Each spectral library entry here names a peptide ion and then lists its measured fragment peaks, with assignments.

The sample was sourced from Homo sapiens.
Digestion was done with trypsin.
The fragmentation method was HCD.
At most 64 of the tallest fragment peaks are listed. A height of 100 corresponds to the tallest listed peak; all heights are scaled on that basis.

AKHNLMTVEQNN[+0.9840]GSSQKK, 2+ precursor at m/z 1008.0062
	[200.139,9%] [b2]
	[231.124,19%]
	[275.208,12%] [y2]
	[319.188,18%] [b3-H2O]
	[337.198,13%] [b3]
	[365.193,8%] [internal HNL]
	[403.267,4%] [y3]
	[451.242,15%] [b4]
	[490.299,7%] [y4]
	[496.234,5%] [internal HNLM]
	[521.283,5%]
	[536.331,4%] [a5]
	[547.297,6%] [b5-NH3]
	[564.326,33%] [b5]
	[577.330,6%] [y5]
	[616.340,4%] [y6-H2O]
	[634.352,100%] [y6]
	[678.339,7%] [b6-NH3]
	[686.347,6%]
	[695.366,32%] [b6]
	[731.369,7%] [y7-H2O]
	[749.379,30%] [y7]
	[770.882,6%]
	[778.404,4%] [b7-H2O]
	[796.414,13%] [b7]
	[839.904,5%] [y15^2]
	[863.424,15%] [y8]
	[870.904,4%] [b16^2]
	[877.473,10%] [b8-H2O]
	[895.484,28%] [b8]
	[899.433,11%] [y16-H2O^2]
	[899.929,20%] [y16-NH3^2]
	[908.437,81%] [y16^2]
	[926.440,6%] [b17-NH3^2]
	[934.952,17%] [b17^2]
	[943.957,9%]
	[972.485,6%] [y17^2]
	[974.459,8%] [y9-NH3]
	[980.452,47%]
	[981.973,8%]
	[989.995,5%]
	[990.490,14%]
	[991.484,22%] [y9]
	[998.999,48%] [prec-H2O^2]
	[999.496,90%] [prec-NH3^2]
	[1024.525,17%] [b9]
	[1102.510,7%] [y10-H2O]
	[1120.524,38%] [y10]
	[1152.585,10%] [b10]
	[1182.521,6%]
	[1219.593,18%] [y11]
	[1266.627,15%] [b11]
	[1284.637,6%]
	[1303.623,4%] [y12-NH3]
	[1320.640,40%] [y12]
	[1364.632,5%] [b12-NH3]
	[1381.654,40%] [b12]
	[1433.669,4%] [y13-H2O]
	[1434.663,5%] [y13-NH3]
	[1451.680,36%] [y13]
	[1564.765,16%] [y14]
	[1661.785,4%] [y15-NH3]
	[1678.808,22%] [y15]
	[1740.798,4%] [b16]
Match confidence: high, 99%

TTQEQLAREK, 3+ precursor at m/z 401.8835
	[101.071,24%] [Imm-Q]
	[102.055,7%] [Imm-E]
	[112.076,17%]
	[119.082,13%]
	[129.066,11%]
	[129.102,31%] [y1-H2O]
	[130.086,94%] [y1-NH3]
	[131.082,36%]
	[141.066,7%]
	[143.118,7%]
	[147.113,34%] [y1]
	[157.097,33%]
	[159.076,19%]
	[175.108,57%] [a2]
	[183.113,8%]
	[185.092,12%] [b2-H2O]
	[195.076,15%]
	[203.103,24%] [b2]
	[212.103,15%] [internal TQ-H2O]
	[213.087,7%]
	[230.114,22%] [internal TQ]
	[240.098,17%] [internal QE-H2O]
	[241.082,16%]
	[258.109,14%] [internal QE]
	[342.176,8%]
	[363.718,8%] [y6-H2O^2]
	[364.208,20%] [y6-NH3^2]
	[369.140,23%]
	[372.725,8%] [y6^2]
	[375.198,12%]
	[375.529,12%]
	[381.204,43%]
	[395.560,7%]
	[395.885,7%]
	[419.724,12%]
	[428.234,31%] [y7-H2O^2]
	[432.257,16%] [y3]
	[437.244,17%] [y7^2]
	[449.752,7%]
	[458.285,12%]
	[480.752,14%]
	[483.755,15%]
	[484.248,15%]
	[485.282,11%] [y4-H2O]
	[486.270,8%] [y4-NH3]
	[492.267,64%] [y8-H2O^2]
	[492.761,100%] [y8-NH3^2]
	[494.278,7%]
	[501.272,23%] [y8^2]
	[503.294,55%] [y4]
	[513.801,10%]
	[514.299,14%]
	[514.794,7%]
	[522.806,41%]
	[536.270,13%]
	[542.793,7%] [y9-H2O^2]
	[544.782,7%]
	[549.818,7%]
	[551.796,37%] [y9^2]
	[558.325,29%]
	[616.378,42%] [y5]
	[727.409,12%] [y6-NH3]
	[744.436,28%] [y6]
	[873.479,28%] [y7]
Match confidence: high, 99%

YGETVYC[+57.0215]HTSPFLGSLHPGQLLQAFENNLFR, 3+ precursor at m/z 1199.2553
	[256.129,10%]
	[350.135,8%] [b3]
	[373.209,8%]
	[403.198,8%]
	[433.173,7%] [b4-H2O]
	[451.183,8%] [b4]
	[502.266,7%] [internal PFLGS]
	[522.256,7%] [a5]
	[530.262,8%]
	[532.241,22%] [b5-H2O]
	[550.255,7%] [b5]
	[603.279,8%]
	[663.358,10%] [y5]
	[752.418,10%]
	[818.367,9%]
	[823.937,36%] [y14^2]
	[867.402,14%]
	[883.462,8%] [y15-H2O^2]
	[892.465,15%] [y15^2]
	[939.471,12%] [y7]
	[961.450,12%]
	[975.447,31%] [b17^2]
	[1010.405,14%] [b8]
	[1010.508,21%] [y8]
	[1016.173,7%]
	[1021.034,15%] [y18^2]
	[1077.558,7%]
	[1078.082,6%]
	[1082.877,9%] [y28^3]
	[1111.453,18%] [b9]
	[1116.514,7%] [b20^2]
	[1117.609,17%]
	[1138.566,20%] [y9]
	[1145.232,6%]
	[1173.059,7%] [b21^2]
	[1173.562,12%] [b21^2+i]
	[1180.467,7%] [b10-H2O]
	[1193.252,19%] [prec-H2O^3]
	[1193.586,49%] [prec-NH3^3]
	[1212.631,6%]
	[1229.598,6%] [b22^2]
	[1243.156,22%] [y22^2]
	[1251.650,18%] [y10]
	[1261.670,6%]
	[1293.680,22%] [y23^2]
	[1294.182,40%] [y23^2+i]
	[1297.186,6%]
	[1329.653,6%]
	[1362.210,22%] [y24^2]
	[1364.735,12%] [y11]
	[1429.699,9%]
	[1433.709,6%] [y25-NH3^2]
	[1442.225,21%] [y25^2]
	[1523.757,24%] [y26^2]
	[1532.815,8%]
	[1549.816,10%] [y13]
	[1555.684,7%] [b13]
	[1646.868,100%] [y14]
	[1783.934,10%] [y15]
	[1794.819,7%] [b16-H2O]
	[1812.830,16%] [b16]
	[1867.948,9%]
	[1868.953,13%]
	[1949.892,18%] [b17]
Match confidence: high, 99%

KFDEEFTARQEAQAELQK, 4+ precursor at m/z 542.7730
	[101.072,10%] [Imm-Q]
	[102.056,16%] [Imm-E]
	[120.081,68%] [Imm-F]
	[129.103,22%] [y1-H2O]
	[130.050,4%]
	[130.087,10%] [y1-NH3]
	[136.076,20%]
	[147.113,21%] [y1]
	[171.076,4%]
	[181.061,6%]
	[199.072,9%]
	[200.103,5%]
	[201.087,5%]
	[215.139,16%]
	[219.149,4%]
	[233.150,40%]
	[242.150,5%]
	[258.144,9%] [y2-NH3]
	[261.159,5%]
	[275.171,5%] [y2]
	[283.144,68%]
	[294.182,15%]
	[300.118,4%]
	[310.102,5%]
	[311.139,100%]
	[328.115,19%]
	[388.256,8%] [y3]
	[424.224,14%]
	[429.175,4%]
	[443.240,6%]
	[445.170,5%]
	[457.169,5%]
	[475.181,7%]
	[476.251,4%]
	[492.773,4%]
	[493.279,29%]
	[505.280,9%]
	[517.303,10%] [y4]
	[520.235,5%] [b4]
	[525.273,9%]
	[586.293,4%]
	[588.336,22%] [y5]
	[589.350,5%]
	[592.347,19%]
	[593.340,4%]
	[626.798,4%] [b10^2]
	[636.348,8%] [y11^2]
	[636.835,5%]
	[649.284,17%] [b5]
	[677.327,4%]
	[678.357,6%] [y12-NH3^2]
	[678.849,5%]
	[682.315,5%] [b11-H2O^2]
	[686.862,14%] [y12^2]
	[691.326,22%] [b11^2]
	[699.369,8%] [y6-NH3]
	[712.843,5%]
	[716.397,6%] [y6]
	[726.842,9%] [b12^2]
	[735.354,5%]
	[739.416,16%]
	[760.907,5%]
	[791.365,5%]
	[796.350,5%] [b6]
Match confidence: high, 99%

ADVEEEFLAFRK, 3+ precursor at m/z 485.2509
	[102.056,16%] [Imm-E]
	[115.087,11%]
	[120.081,84%] [Imm-F]
	[129.103,19%] [y1-H2O]
	[130.065,11%]
	[130.087,15%] [y1-NH3]
	[141.066,67%]
	[147.113,33%] [y1]
	[159.077,41%] [a2]
	[159.092,100%]
	[185.056,8%]
	[187.071,46%] [b2]
	[187.087,16%]
	[187.108,38%] [internal DV-CO]
	[197.129,25%]
	[201.124,32%] [internal VE-CO]
	[203.067,18%]
	[207.113,9%]
	[212.104,30%]
	[213.088,11%]
	[215.104,13%] [internal DV]
	[215.139,21%]
	[229.118,29%] [internal VE]
	[231.097,13%] [internal EE-CO]
	[241.082,19%] [internal EE-H2O]
	[243.134,11%]
	[248.161,23%]
	[259.093,30%] [internal EE]
	[265.642,13%]
	[279.666,35%]
	[286.141,8%] [b3]
	[303.216,10%] [y2]
	[306.161,10%]
	[311.171,13%]
	[334.155,8%]
	[347.229,13%]
	[370.125,15%] [internal EEE-H2O]
	[388.139,10%] [internal EEE]
	[391.242,12%] [y6^2]
	[393.227,14%]
	[411.204,20%]
	[412.213,15%]
	[429.214,9%]
	[450.285,25%] [y3]
	[455.762,11%] [y7^2]
	[461.274,14%]
	[506.308,9%]
	[511.279,20%] [y8-H2O^2]
	[517.189,9%]
	[520.285,18%] [y8^2]
	[521.321,69%] [y4]
	[558.327,59%]
	[575.800,42%] [y9-H2O^2]
	[584.805,37%] [y9^2]
	[634.328,24%]
	[634.404,35%] [y5]
	[634.839,16%]
	[653.379,9%]
	[673.356,9%]
	[691.852,24%] [y11^2]
	[781.474,45%] [y6]
	[910.516,29%] [y7]
	[1039.557,24%] [y8]
	[1168.607,11%] [y9]
Match confidence: high, 99%